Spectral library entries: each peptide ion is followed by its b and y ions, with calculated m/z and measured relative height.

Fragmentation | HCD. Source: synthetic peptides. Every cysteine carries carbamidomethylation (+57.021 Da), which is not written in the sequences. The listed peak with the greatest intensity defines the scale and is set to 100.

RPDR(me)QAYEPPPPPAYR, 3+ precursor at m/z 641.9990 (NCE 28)
175.12 7 y1
254.16 3 b2
334.19 2 b5++
350.69 3 y6++
369.19 6 b3
369.70 2 b6++
399.22 5 y7++
447.75 24 y8++
451.24 7 b7++
515.76 100 b8++
564.28 15 b9++
603.32 3 y5
612.81 5 b10++
661.34 2 b11++
700.38 14 y6
778.40 22 y13++
793.91 12 b14++
797.43 15 y7
835.92 9 y14++
875.44 11 b15++
884.44 14 y15++
894.48 62 y8
1030.51 6 b8

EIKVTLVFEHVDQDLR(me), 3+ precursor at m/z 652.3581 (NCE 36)
189.13 38 y1
243.13 20 b2
302.22 100 y2
448.73 21 y7++
470.30 4 b4
513.25 12 y8++
545.30 19 y4
586.79 12 y9++
636.32 12 y10++
660.33 37 y5
692.86 3 y11++
743.39 16 y12++
759.40 31 y6
792.92 8 y13++
856.97 4 y14++
896.46 32 y7
1025.50 31 y8
1172.57 29 y9
1271.64 7 y10

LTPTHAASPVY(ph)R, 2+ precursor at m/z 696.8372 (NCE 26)
175.12 2 y1
215.14 3 b2
490.72 12 y8++
541.24 2 y9++
550.30 3 b5
589.77 100 y10++
614.27 6 y4
621.34 5 b6
640.30 9 y11++
692.37 4 b7
701.30 10 y5
772.34 12 y6
779.40 2 b8
843.38 12 y7
980.43 5 y8
1081.48 2 y9
1178.54 4 y10

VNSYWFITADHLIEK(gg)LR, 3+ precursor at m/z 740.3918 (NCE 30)
175.12 6 y1
214.12 41 b2
288.20 2 y2
301.15 19 b3
464.21 3 b4
511.81 8 y7++
530.34 7 y3
569.32 5 y8++
604.84 7 y9++
650.29 3 b5
655.36 32 y10++
659.38 11 y4
711.91 40 y11++
772.47 19 y5
785.44 82 y12++
878.48 100 y13++
885.55 10 y6
960.01 31 y14++
1003.53 76 y15++
1022.61 11 y7
1060.55 30 y16++
1137.64 11 y8
1208.67 9 y9
1309.72 15 y10

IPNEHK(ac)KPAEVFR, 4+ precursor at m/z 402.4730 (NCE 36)
175.12 18 y1
322.19 12 y2
359.70 9 y6++
385.22 1 y9+++
421.26 20 y3
423.75 1 y7++
498.60 1 y12+++
508.80 2 y8++
550.30 22 y4
577.33 10 y9++
621.34 31 y5
641.85 1 y10++
698.87 6 y11++
718.39 100 y6
846.48 20 y7
1016.59 13 y8
1153.65 2 y9

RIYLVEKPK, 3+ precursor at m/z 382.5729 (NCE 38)
147.11 20 y1
244.17 100 y2
270.19 43 b2
372.26 9 y3
433.26 75 b3
501.30 15 y4
546.34 34 b4
600.37 8 y5
645.41 2 b5
774.45 2 b6

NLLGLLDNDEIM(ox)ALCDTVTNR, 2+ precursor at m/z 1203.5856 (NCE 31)
175.12 35 y1
228.13 100 b2
289.16 27 y2
341.22 62 b3
390.21 76 y3
398.24 84 b4
489.28 29 y4
511.32 40 b5
590.33 84 y5
624.41 9 b6
655.32 4 y11++
705.35 38 y6
739.43 3 b7
865.38 93 y7
948.43 3 y16++
968.50 4 b9
978.47 47 y8
1049.50 60 y9
1097.55 6 b10
1196.54 47 y10
1210.63 4 b11
1309.62 20 y11
1357.67 5 b12
1438.67 15 y12
1553.69 11 y13
1667.74 16 y14
1782.76 25 y15
1895.85 15 y16

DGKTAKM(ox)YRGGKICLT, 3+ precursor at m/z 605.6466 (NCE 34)
120.07 86 y1
173.06 18 b2
233.15 65 y2
301.15 55 b3
393.18 37 y3
402.20 82 b4
473.24 37 b5
534.29 31 y9++
591.29 41 b11++
601.33 24 b6
607.80 12 y10++
634.36 27 y5
655.34 75 b12++
671.85 33 y11++
707.37 57 y12++
711.88 47 b13++
748.40 8 y7
757.89 100 y13++
791.90 22 b14++
821.94 6 y14++
1067.57 6 y9

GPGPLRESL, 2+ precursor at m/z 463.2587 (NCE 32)
132.10 6 y1
155.08 24 b2
212.10 9 b3
219.13 3 y2
357.71 18 y6++
386.22 3 y7++
397.71 6 b8++
434.75 22 y8++
504.28 7 y4
578.34 2 b6
617.36 10 y5
707.38 3 b7
714.41 35 y6
771.44 100 y7
794.42 3 b8